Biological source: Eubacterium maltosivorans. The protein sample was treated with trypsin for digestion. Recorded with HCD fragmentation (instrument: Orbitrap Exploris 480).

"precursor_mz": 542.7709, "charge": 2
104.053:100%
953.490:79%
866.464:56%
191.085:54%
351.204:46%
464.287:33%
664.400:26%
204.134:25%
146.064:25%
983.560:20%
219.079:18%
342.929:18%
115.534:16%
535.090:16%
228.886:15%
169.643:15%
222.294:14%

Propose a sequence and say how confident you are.
MSSDSILFGK
Confidence in the match: 0.99

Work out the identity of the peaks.
y2: 204.134
y3: 351.204
y4: 464.287
y6: 664.400
y8: 866.464
y9: 953.490
b2: 219.079
a2: 191.085
Imm-M: 104.053

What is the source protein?
XRE family transcriptional regulator (CPZ25_016775, A0A4P9CB94), residues 63 to 72.

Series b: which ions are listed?
b2.

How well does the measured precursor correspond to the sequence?
From the calculated m/z, 542.7708, an error of +0.2 ppm follows.

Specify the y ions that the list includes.
y2, y3, y4, y6, y8 and y9.